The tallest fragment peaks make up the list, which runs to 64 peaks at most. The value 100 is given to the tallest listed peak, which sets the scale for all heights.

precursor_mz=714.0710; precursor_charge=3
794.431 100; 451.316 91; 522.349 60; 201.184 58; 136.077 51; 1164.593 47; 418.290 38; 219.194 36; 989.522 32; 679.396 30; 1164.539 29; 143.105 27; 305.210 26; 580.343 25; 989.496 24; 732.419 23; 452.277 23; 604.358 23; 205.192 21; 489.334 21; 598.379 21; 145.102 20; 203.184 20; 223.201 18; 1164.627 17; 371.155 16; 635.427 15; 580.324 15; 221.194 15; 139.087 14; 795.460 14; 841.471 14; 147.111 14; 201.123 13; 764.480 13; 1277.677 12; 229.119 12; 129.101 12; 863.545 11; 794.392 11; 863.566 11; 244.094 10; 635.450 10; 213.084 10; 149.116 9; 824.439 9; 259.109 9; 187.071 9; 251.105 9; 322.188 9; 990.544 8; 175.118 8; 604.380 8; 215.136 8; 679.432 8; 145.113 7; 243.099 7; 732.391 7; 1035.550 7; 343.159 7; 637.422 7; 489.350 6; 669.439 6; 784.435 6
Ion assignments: 305.210 (intact tag) | 343.159 (QVD internal) | 371.155 (PSGE internal) | 451.316 (y1) | 452.277 (b1) | 522.349 (y2) | 580.343 (b2) | 635.450 (y3) | 679.396 (b3) | 764.480 (y4) | 794.431 (b4) | 863.545 (y5) | 1035.550 (b7) | 1164.593 (b8) | 1277.677 (b9)
Top hit: (itraq8)-FQVDPSGEIVELAK(itraq8) - near certain
Elemental formula: C83[13C]14H158N22[15N]2O29 | Monoisotopic mass: 2139.2037 Da | Error: -5.8 ppm | Matched intensity: 37% | Bond coverage: 11 of 13 | Source protein: MYG1 exonuclease (MYG1, A0ABI7Z8Z2) | Residues: 255-268 | Organism: Felis catus | Order not fixed by the main ion series: P5-G7

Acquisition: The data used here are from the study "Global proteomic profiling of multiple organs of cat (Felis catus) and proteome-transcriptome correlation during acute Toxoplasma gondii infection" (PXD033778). In terms of species, the sample is from Felis catus. The sample: time: 7 days post-infection. Enzyme: trypsin. Acquisition instrument: TripleTOF 5600.